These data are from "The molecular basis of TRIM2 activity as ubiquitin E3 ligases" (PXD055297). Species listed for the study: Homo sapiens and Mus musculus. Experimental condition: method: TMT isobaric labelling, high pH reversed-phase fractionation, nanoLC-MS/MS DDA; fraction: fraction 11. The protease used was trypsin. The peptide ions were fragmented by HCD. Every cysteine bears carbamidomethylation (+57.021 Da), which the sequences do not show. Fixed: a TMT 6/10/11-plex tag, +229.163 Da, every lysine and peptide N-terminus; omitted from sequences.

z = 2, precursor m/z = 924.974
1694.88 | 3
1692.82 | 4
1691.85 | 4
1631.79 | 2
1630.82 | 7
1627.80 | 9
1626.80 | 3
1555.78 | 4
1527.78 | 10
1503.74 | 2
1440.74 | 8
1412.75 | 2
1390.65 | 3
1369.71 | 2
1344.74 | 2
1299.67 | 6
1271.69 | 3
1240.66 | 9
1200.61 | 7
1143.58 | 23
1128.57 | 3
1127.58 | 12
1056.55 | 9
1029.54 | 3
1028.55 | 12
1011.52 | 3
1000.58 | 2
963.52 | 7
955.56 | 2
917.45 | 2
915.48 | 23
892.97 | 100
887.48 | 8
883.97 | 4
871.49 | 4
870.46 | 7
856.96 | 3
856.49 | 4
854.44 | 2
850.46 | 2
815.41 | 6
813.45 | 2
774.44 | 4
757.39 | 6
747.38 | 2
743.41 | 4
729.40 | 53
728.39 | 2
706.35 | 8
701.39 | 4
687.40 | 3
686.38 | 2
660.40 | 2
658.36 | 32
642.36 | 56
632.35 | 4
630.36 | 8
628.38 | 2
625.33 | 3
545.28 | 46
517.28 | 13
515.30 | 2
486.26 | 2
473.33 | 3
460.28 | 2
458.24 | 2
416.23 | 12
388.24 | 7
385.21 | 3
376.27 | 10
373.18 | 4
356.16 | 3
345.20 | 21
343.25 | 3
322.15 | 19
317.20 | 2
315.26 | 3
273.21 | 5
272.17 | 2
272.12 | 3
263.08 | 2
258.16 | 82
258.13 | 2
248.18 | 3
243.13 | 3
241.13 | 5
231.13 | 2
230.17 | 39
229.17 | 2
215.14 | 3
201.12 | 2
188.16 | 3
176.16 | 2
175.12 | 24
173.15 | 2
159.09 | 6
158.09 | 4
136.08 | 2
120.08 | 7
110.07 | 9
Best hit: DAELAWIDGVLDM(ox)R [0.99]
Monoisotopic mass: 1847.9290 Da
Cleavages seen: 12 of 13
Order not fixed by the main ion series: L11-D12
Fragment matches: 158.09 y1-NH3, 159.09 immonium W, 175.12 y1, 230.17 whole tag, 258.16 y2-CH4SO, 272.12 internal DGV, 317.20 a1, 322.15 y2, 345.20 b1, 373.18 y3-CH4SO, 385.21 internal AELA, 388.24 a2, 416.23 b2, 517.28 a3, 545.28 b3, 642.36 y6-CH4SO, 658.36 b4, 706.35 y6, 729.40 b5, 757.39 y7-CH4SO, 870.46 y8-CH4SO, 887.48 a6, 892.97 parent-CH4SO²⁺, 915.48 b6, 1028.55 b7, 1056.55 y9-CH4SO, 1127.58 y10-CH4SO, 1143.58 b8, 1200.61 b9, 1240.66 y11-CH4SO, 1271.69 a10, 1299.67 b10, 1369.71 y12-CH4SO, 1440.74 y13-CH4SO, 1527.78 b12